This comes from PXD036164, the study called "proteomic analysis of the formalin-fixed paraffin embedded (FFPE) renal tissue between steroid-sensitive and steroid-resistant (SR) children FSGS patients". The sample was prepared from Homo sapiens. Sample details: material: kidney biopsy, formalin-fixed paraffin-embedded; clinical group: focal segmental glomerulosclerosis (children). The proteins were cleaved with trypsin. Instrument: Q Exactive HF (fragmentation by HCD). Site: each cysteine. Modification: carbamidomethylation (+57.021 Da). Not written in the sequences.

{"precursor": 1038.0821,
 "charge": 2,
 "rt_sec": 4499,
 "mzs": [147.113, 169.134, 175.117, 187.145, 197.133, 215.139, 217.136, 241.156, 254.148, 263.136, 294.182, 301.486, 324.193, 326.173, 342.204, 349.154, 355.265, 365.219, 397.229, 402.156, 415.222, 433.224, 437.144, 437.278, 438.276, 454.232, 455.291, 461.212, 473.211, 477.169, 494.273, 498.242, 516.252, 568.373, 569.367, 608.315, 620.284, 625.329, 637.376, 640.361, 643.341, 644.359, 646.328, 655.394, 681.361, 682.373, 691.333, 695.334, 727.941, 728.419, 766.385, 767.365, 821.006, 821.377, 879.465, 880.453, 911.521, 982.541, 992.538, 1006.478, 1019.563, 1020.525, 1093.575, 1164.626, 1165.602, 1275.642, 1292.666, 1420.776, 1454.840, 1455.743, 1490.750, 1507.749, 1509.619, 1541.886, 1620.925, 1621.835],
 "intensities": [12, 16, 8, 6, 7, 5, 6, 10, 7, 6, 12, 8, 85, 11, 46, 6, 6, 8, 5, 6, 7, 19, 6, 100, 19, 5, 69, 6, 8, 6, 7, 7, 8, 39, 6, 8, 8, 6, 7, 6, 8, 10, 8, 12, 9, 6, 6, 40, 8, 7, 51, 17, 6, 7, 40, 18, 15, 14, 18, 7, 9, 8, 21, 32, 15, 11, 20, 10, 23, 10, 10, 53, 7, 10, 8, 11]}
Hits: {"(fo)-LVTLISQQATLLASNEAFK": "high"}
Mods: formylation on the N-terminus
Theoretical neutral mass: 2074.1310 Da
Matched intensity: 62%
Protein: B-cell receptor-associated protein 31 (BCAP31, P51572)
Location: 119-137
Species: Homo sapiens
Observed mass: 2074.150 Da
Fragment ions: 437.278: b4-18; 324.193: b3-18; 455.291: b4; 1507.749: y14; 766.385: y7; 342.204: b3; 695.334: y6; 879.465: y8; 568.373: b5; 1164.626: y11; 1093.575: y10; 1292.666: y12; 992.538: y9; 911.521: b8; 982.541: b9; 294.182: y2; 655.394: b6; 147.113: y1; 1275.642: y12-17; 1490.750: y14-17; 241.156: b2; 365.219: y3; 608.315: y5; 187.145: int TL-28; 215.139: int TL